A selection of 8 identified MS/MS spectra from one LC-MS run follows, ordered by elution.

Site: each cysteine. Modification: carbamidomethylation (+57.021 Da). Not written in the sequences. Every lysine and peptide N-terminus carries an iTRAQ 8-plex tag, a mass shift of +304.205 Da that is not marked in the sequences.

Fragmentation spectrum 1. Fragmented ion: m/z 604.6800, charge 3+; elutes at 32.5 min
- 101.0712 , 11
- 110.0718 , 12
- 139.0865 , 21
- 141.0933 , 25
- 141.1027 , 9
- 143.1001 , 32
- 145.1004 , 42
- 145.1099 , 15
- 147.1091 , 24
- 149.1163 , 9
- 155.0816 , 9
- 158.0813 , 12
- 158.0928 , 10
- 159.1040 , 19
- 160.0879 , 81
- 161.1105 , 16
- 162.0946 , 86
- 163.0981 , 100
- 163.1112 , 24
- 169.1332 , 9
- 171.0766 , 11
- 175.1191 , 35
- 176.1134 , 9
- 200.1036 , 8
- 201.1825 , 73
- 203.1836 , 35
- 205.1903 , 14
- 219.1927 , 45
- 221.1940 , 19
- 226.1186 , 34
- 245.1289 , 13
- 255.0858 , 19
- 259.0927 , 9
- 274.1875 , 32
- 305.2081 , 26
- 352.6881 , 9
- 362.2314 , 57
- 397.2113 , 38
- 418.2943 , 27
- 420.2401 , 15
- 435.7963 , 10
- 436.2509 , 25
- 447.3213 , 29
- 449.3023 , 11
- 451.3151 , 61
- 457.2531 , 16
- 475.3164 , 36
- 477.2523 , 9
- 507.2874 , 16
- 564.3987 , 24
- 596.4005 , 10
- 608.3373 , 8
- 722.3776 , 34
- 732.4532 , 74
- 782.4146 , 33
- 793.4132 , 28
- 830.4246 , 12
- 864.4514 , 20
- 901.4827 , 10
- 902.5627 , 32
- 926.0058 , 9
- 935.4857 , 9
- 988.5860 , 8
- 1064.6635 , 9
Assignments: [(451.3151, "y1+"), (564.3987, "y2+"), (436.2509, "b1+"), (507.2874, "b2+"), (608.3373, "b3+"), (722.3776, "b4+"), (793.4132, "b5+"), (864.4514, "b6+"), (935.4857, "b7+"), (274.1875, "y2-NH3++"), (732.4532, "y4-NH3+"), (101.0712, "Imm-Q")]
Proposed sequence: MATNAAAQNAIK
Match confidence: 99%
Modifications: only the fixed ones
Residues the ladder does not order: Q8-A10

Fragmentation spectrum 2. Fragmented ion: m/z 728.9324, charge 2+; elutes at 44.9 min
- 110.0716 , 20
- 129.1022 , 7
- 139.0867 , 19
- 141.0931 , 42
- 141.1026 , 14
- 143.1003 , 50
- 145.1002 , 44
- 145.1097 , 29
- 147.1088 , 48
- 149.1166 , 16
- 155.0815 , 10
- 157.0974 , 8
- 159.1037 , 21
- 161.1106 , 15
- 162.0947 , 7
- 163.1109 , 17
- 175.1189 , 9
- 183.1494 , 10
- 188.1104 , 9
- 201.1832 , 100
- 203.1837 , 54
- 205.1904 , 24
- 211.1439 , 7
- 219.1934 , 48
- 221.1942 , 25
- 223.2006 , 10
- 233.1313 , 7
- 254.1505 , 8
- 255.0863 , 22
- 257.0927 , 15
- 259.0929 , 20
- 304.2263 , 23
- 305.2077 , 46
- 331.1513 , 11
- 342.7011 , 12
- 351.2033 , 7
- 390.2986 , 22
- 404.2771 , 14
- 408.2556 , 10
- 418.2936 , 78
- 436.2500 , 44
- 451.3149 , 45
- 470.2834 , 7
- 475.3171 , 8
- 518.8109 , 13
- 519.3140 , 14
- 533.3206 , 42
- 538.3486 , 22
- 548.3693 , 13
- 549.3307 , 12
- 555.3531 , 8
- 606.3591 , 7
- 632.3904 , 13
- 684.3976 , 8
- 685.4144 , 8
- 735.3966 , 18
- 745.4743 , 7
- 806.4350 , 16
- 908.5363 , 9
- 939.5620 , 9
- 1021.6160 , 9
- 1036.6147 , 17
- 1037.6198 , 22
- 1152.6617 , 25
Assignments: [(451.3149, "y1+"), (538.3486, "y2+"), (908.5363, "y6+"), (1021.6160, "y7+"), (436.2500, "b1+"), (549.3307, "b2+"), (606.3591, "b3+"), (735.3966, "b4+"), (806.4350, "b5+"), (408.2556, "a1+")]
Proposed sequence: MLGEALSK
Match confidence: 90%
Modifications: only the fixed ones
Residues the ladder does not order: none

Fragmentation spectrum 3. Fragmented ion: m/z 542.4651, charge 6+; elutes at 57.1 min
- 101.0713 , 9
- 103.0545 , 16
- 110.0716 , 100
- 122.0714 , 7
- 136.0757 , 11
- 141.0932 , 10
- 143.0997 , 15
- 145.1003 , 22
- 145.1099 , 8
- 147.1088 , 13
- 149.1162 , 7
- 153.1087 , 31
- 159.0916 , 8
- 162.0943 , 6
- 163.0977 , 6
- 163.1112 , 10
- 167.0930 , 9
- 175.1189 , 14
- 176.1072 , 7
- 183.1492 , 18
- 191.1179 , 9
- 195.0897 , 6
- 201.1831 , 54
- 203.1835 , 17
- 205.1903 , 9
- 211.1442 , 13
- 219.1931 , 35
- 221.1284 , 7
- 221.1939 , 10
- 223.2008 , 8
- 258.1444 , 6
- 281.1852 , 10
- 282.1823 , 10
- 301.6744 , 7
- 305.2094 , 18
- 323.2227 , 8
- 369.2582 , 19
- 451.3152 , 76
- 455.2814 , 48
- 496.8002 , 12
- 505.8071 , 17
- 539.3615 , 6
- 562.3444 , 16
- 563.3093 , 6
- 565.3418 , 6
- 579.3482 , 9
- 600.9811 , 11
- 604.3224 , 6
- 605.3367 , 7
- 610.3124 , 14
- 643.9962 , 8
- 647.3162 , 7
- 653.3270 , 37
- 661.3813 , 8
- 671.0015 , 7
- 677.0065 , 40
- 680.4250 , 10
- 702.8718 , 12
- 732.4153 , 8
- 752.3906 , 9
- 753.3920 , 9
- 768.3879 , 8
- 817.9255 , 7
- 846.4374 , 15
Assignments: [(451.3152, "y1+"), (680.4250, "y3+"), (369.2582, "b1++"), (455.2814, "b3++"), (505.8071, "b4++"), (702.8718, "b7++"), (768.3879, "b8++"), (817.9255, "b9++"), (846.4374, "b10++"), (610.3124, "b11+++"), (653.3270, "b12+++"), (677.0065, "b13+++"), (562.3444, "y2-NH3+"), (496.8002, "b4-H2O++"), (183.1492, "internal-LP-CO"), (211.1442, "internal-LP"), (282.1823, "internal-ALP"), (101.0713, "Imm-Q"), (110.0716, "Imm-H"), (305.2094, "cleaved tag")]
Proposed sequence: KGDTFSCMVGHEALPLAFTQK
Match confidence: 99%
Modifications: only the fixed ones
Residues the ladder does not order: G2-D3, F5-C7, L14-F18, T19-Q20

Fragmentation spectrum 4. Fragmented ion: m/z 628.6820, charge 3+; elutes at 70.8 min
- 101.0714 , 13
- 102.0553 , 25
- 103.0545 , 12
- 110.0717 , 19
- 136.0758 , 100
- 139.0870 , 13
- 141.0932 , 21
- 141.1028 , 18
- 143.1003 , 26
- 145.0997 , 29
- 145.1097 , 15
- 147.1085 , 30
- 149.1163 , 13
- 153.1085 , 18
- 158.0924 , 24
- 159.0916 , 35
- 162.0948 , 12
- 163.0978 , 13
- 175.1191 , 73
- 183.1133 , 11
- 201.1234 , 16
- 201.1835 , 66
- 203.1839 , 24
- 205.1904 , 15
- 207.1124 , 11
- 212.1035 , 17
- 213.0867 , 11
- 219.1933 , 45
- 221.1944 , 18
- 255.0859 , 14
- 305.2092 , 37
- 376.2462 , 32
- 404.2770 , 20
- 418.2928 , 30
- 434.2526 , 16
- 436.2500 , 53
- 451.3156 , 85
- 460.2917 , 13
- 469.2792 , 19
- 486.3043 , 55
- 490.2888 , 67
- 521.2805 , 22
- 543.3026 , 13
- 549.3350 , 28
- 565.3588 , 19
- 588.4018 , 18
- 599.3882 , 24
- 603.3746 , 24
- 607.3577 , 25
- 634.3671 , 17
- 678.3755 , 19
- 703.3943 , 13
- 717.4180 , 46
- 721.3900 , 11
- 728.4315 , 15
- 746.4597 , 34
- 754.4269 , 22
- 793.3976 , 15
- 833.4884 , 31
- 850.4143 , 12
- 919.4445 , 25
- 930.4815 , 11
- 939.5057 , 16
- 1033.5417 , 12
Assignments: [(175.1191, "y1+"), (460.2917, "y4+"), (607.3577, "y5+"), (754.4269, "y6+"), (939.5057, "y8+"), (376.2462, "b1+"), (490.2888, "b2+"), (603.3746, "b3+"), (717.4180, "b4+"), (158.0924, "y1-NH3+"), (102.0553, "Imm-E")]
Proposed sequence: ANINVENAFFTLAR
Match confidence: 99%
Modifications: only the fixed ones
Residues the ladder does not order: V5-E6, N7-A8, T11-A13

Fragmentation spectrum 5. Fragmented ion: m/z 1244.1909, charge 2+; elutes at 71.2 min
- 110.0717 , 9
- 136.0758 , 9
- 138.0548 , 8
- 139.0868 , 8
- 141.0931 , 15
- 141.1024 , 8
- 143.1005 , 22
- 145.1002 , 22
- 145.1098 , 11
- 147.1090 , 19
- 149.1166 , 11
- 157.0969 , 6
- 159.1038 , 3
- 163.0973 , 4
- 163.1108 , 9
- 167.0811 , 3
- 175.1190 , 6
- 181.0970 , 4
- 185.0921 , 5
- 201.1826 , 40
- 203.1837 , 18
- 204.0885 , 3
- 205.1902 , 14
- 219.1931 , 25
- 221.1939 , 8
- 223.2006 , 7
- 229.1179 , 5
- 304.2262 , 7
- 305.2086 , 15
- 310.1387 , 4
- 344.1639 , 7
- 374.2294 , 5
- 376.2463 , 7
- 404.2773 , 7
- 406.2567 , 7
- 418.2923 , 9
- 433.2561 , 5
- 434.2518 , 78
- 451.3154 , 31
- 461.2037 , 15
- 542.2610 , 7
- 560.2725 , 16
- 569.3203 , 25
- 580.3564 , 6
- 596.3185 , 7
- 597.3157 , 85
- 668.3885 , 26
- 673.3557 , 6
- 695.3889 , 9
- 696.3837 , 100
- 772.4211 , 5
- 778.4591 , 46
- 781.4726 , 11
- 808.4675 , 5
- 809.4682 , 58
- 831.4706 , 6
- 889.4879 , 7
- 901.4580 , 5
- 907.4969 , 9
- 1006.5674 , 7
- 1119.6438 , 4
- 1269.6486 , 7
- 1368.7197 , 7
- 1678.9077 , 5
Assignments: [(451.3154, "y1+"), (580.3564, "y2+"), (778.4591, "y4+"), (907.4969, "y5+"), (1006.5674, "y6+"), (1119.6438, "y7+"), (1678.9077, "y12+"), (434.2518, "b1+"), (597.3157, "b2+"), (696.3837, "b3+"), (809.4682, "b4+"), (1269.6486, "b8+"), (1368.7197, "b9+"), (889.4879, "y5-H2O+"), (406.2567, "a1+"), (569.3203, "a2+"), (668.3885, "a3+"), (781.4726, "a4+"), (157.0969, "internal-PS-CO"), (167.0811, "internal-PS-H2O"), (185.0921, "internal-PS"), (229.1179, "internal-EV"), (136.0758, "Imm-Y"), (305.2086, "cleaved tag")]
Proposed sequence: EYVLPSFEVIVEPTEK
Match confidence: 99%
Modifications: only the fixed ones
Residues the ladder does not order: P5-E8, P13-T14

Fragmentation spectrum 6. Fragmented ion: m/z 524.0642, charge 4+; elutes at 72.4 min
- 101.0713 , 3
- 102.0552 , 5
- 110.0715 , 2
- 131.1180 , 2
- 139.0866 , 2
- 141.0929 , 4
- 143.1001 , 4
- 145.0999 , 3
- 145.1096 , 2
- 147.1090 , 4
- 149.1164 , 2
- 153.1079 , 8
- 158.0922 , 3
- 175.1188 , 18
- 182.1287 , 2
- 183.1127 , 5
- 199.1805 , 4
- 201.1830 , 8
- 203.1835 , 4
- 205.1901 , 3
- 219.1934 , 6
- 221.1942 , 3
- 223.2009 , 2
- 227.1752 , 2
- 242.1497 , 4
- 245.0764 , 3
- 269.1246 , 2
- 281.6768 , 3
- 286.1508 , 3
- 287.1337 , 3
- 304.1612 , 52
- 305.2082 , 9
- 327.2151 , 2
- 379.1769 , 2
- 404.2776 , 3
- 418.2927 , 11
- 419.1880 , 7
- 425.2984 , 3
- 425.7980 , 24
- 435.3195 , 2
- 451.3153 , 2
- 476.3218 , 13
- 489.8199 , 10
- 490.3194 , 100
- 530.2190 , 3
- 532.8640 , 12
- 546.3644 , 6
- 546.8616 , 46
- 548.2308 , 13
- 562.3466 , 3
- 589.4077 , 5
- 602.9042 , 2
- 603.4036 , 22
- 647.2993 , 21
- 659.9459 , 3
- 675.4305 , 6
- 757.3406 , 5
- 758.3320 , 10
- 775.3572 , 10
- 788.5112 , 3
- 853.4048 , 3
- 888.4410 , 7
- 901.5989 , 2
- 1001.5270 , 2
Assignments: [(175.1188, "y1+"), (304.1612, "y2+"), (419.1880, "y3+"), (548.2308, "y4+"), (647.2993, "y5+"), (775.3572, "y6+"), (888.4410, "y7+"), (1001.5270, "y8+"), (418.2927, "b1+"), (425.7980, "b2++"), (490.3194, "b3++"), (546.8616, "b4++"), (603.4036, "b5++"), (659.9459, "b6++"), (158.0922, "y1-NH3+"), (286.1508, "y2-H2O+"), (287.1337, "y2-NH3+"), (530.2190, "y4-H2O+"), (757.3406, "y6-H2O+"), (758.3320, "y6-NH3+"), (379.1769, "y6-H2O++"), (199.1805, "internal-IL-CO"), (227.1752, "internal-IL"), (242.1497, "internal-LQ"), (245.0764, "internal-ED"), (562.3466, "internal-KE"), (675.4305, "internal-KEI"), (101.0713, "Imm-Q"), (102.0552, "Imm-E")]
Proposed sequence: LKEILLQVEDER
Match confidence: 99%
Modifications: only the fixed ones
Residues the ladder does not order: none

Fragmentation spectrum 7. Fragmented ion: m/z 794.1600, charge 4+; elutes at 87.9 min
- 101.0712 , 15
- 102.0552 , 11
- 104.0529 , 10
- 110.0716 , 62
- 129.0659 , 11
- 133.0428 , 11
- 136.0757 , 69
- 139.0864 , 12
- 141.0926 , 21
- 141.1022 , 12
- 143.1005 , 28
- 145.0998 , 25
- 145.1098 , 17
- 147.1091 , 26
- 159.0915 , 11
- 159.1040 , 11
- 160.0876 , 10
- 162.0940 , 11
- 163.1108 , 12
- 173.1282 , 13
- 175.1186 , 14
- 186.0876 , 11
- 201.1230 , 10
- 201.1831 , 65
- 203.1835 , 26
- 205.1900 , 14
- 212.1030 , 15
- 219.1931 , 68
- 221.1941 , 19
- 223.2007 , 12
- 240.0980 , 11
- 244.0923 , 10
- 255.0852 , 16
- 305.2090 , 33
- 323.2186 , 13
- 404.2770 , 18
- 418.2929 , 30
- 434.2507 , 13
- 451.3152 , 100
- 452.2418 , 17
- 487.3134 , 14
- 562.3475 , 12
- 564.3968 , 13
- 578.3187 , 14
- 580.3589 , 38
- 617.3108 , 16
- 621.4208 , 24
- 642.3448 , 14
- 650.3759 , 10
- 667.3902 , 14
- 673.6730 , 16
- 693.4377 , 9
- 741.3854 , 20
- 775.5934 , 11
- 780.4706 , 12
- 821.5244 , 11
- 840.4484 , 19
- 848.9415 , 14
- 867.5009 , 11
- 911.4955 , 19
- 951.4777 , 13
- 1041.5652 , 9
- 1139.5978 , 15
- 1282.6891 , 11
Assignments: [(451.3152, "y1+"), (564.3968, "y2+"), (621.4208, "y3+"), (821.5244, "y5+"), (642.3448, "b3+"), (840.4484, "b5+"), (617.3108, "b8-H2O++"), (101.0712, "Imm-Q"), (102.0552, "Imm-E"), (110.0716, "Imm-H"), (133.0428, "Imm-C(cam)"), (136.0757, "Imm-Y"), (305.2090, "cleaved tag")]
Proposed sequence: AHEPTYFTVDCAEAGQGDVSIGIK
Match confidence: 90%
Modifications: only the fixed ones
Residues the ladder does not order: A1-E3, P4-T5, Y6-V19, S20-I21

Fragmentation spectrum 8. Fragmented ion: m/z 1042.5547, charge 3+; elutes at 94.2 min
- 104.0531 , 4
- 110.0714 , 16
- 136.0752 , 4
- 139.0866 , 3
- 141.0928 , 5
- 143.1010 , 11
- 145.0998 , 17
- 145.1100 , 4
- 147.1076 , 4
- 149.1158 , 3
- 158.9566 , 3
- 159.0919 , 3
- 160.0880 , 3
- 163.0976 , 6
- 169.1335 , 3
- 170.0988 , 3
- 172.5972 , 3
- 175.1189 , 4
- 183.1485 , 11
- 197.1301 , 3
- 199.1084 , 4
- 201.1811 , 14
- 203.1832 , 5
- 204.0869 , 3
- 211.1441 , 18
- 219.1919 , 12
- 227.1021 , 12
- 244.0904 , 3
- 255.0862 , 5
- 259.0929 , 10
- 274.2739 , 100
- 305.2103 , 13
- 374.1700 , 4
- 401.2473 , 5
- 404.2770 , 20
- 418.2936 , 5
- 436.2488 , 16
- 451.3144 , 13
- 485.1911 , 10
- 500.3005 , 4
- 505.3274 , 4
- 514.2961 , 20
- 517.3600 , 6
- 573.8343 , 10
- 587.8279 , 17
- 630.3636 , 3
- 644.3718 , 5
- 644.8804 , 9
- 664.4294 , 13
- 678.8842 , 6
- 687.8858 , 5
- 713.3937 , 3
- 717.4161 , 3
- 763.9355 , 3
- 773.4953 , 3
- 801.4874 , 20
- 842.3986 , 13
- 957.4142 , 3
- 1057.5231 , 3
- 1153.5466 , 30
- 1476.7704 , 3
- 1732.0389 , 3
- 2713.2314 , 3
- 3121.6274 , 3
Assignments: [(175.1189, "y1+"), (842.3986, "y6+"), (957.4142, "y7+"), (1153.5466, "y9+"), (1476.7704, "y12+"), (404.2770, "b1+"), (517.3600, "b2+"), (664.4294, "b3+"), (801.4874, "b4+"), (401.2473, "b4++"), (514.2961, "b6++"), (587.8279, "b7++"), (644.3718, "b8++"), (687.8858, "b9++"), (678.8842, "b9-H2O++"), (773.4953, "a4+"), (374.1700, "internal-PEF"), (110.0714, "Imm-H"), (136.0752, "Imm-Y"), (305.2103, "cleaved tag")]
Proposed sequence: VIFHPEFLSSTSPLLPVDYEEFVR
Match confidence: 99%
Modifications: only the fixed ones
Residues the ladder does not order: P5-E6, S10-S12, P13-L15, P16-V17, Y19-V23

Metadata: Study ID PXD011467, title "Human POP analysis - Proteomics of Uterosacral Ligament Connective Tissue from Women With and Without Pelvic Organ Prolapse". The origin of the sample is Homo sapiens. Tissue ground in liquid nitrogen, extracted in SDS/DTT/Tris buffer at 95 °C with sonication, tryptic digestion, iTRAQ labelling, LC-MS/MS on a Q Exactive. Conditions of this sample: material: uterosacral ligament connective tissue. Protein digestion was performed with trypsin. The experiment used Q Exactive as its mass spectrometer.